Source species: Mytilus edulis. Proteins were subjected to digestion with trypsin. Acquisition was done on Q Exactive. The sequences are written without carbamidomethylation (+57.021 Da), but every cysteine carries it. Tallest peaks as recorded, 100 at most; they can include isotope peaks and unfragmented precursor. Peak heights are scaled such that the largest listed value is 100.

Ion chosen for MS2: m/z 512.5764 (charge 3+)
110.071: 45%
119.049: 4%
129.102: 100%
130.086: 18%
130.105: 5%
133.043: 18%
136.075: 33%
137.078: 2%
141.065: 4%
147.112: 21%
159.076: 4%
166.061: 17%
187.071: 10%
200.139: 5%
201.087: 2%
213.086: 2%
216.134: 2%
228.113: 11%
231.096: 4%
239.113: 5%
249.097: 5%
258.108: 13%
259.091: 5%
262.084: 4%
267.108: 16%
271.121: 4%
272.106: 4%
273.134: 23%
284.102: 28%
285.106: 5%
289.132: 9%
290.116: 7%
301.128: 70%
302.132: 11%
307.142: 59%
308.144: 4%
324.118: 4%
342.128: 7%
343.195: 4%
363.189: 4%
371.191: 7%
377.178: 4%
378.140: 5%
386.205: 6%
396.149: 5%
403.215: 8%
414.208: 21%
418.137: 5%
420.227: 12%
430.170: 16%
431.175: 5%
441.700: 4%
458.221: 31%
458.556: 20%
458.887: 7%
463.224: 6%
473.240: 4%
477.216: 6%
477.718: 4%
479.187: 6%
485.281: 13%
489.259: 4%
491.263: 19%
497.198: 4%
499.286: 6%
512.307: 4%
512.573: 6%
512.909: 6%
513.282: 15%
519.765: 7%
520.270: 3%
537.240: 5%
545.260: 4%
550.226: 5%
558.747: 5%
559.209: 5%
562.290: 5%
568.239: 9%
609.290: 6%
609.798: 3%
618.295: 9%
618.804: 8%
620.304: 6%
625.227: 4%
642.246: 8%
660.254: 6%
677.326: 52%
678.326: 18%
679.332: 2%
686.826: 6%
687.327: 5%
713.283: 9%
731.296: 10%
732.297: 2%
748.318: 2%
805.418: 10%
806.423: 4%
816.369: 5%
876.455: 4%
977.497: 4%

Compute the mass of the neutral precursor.
Multiplying (m/z − 1.00728) by 3 gives a neutral mass of 1534.707 Da.

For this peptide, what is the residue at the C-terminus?
K = lysine.

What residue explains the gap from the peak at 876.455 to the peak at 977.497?
The match is threonine (T): gap 101.042, residue mass 101.048.

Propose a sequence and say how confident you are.
YHEETAKGEAICK [firm]

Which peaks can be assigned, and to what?
147.112 y1, 307.142 y2, 420.227 y3, 491.263 y4, 620.304 y5, 677.326 y6, 805.418 y7, 403.215 y7++, 876.455 y8, 977.497 y9, 489.259 y9++, 618.295 y11++, 686.826 y12++, 458.221 y12+++, 301.128 b2, 430.170 b3, 559.209 b4, 660.254 b5, 731.296 b6, 558.747 b10++, 129.102 y1-H2O, 130.086 y1-NH3, 289.132 y2-H2O, 290.116 y2-NH3, 545.260 y10-NH3++, 609.290 y11-H2O++, 642.246 b5-H2O, 713.283 b6-H2O, 273.134 a2, 512.573 parent+++, 159.076 internal-GE-CO, 187.071 internal-GE, 200.139 internal-AK, 201.087 internal-EA, 213.086 internal-ET-H2O, 231.096 internal-ET, 239.113 internal-HE-CO, 249.097 internal-HE-H2O, 258.108 internal-GEA, 259.091 internal-EE, 267.108 internal-HE, 302.132 internal-ETA, 371.191 internal-GEAI, 378.140 internal-HEE-H2O, 386.205 internal-AKGE, 396.149 internal-HEE, 431.175 internal-EETA, 497.198 internal-HEET, 110.071 immonium H, 133.043 immonium C(cam), 136.075 immonium Y, 130.105 y1-H2O isotope, 137.078 immonium Y isotope, 308.144 y2 isotope, 458.556 y12+++ isotope, 458.887 y12+++ 2nd isotope, 512.909 parent+++ isotope, 678.326 y6 isotope, 679.332 y6 2nd isotope, 687.327 y12++ isotope, 732.297 b6 isotope, 806.423 y7 isotope